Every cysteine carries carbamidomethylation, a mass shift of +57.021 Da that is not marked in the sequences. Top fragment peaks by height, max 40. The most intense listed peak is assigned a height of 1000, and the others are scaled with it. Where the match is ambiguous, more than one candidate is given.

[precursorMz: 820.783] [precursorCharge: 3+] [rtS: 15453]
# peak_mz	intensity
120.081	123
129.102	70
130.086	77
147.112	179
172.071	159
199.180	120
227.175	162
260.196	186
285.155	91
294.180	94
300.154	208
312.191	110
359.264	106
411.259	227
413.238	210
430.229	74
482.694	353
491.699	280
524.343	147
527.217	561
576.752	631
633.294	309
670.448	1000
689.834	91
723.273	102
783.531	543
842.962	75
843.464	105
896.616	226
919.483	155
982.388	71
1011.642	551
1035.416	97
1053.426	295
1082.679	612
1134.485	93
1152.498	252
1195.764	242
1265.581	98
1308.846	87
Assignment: FDCNSVSTAAVLLADILPTLVIK - firm
Calculated monoisotopic mass: 2459.3345 Da; Explained intensity: 69%; Protein match: Battenin (CLN3, Q13286); Taxon: Homo sapiens; Precursor neutral mass: 2459.327 Da; Residues whose order the peaks leave open: F1-V6, S7-A9, P18-L20
Peak labels:
- 147.11: y1
- 260.20: y2
- 359.26: y3
- 670.45: y6
- 783.53: y7
- 896.62: y8
- 1011.64: y9
- 1082.68: y10
- 1195.76: y11
- 1308.85: y12
- 723.27: b6
- 982.39: b9
- 1053.43: b10
- 1152.50: b11
- 1265.58: b12
- 129.10: y1-18
- 130.09: y1-17
- 1035.42: b10-18
- 1134.49: b11-18
- 199.18: internal LL-28
- 227.18: internal LL
- 294.18: internal LPT-18
- 300.15: internal LAD
- 312.19: internal LPT
- 411.26: internal PTLV
- 413.24: internal LLAD
- 524.34: internal PTLVI
- 120.08: imm F

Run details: Sample source (organism): Homo sapiens. SDS lysis, acetone precipitation, LysC/trypsin digestion, C18 StageTip desalting; single-run 250 min nanoLC gradient on Q Exactive / Q Exactive HF, top-5 HCD, Orbitrap. The enzyme used for digestion was trypsin. The method of fragmentation was HCD.